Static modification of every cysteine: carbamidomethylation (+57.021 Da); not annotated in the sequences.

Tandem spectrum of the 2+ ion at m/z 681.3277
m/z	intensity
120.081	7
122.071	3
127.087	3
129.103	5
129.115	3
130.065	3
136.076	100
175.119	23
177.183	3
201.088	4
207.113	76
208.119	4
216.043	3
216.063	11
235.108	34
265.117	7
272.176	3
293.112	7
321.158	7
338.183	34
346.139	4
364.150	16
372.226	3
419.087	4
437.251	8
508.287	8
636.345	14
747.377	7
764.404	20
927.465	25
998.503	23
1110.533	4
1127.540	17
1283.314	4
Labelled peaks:
175.119 y1
338.183 y2
437.251 y3
508.287 y4
636.345 y5
764.404 y6
927.465 y7
998.503 y8
1127.540 y9
235.108 b2
364.150 b3
321.158 y2-NH3
747.377 y6-NH3
1110.533 y9-NH3
346.139 b3-H2O
207.113 a2
201.088 internal EA
265.117 internal YE-CO
293.112 internal YE
129.115 imm R
136.076 imm Y
208.119 a2 isotope
ID: AYEAYQQAVYR, near certain
Modifications: none | Formula: C62H88N16O19 | Matched intensity: 89% | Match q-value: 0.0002

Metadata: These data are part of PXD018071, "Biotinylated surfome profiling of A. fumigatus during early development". The sample material stems from Aspergillus fumigatus CEA10. The sample: strain: CEA10; extract: SDS buffer extract. The proteins were cleaved with trypsin. Recorded on Q Exactive HF.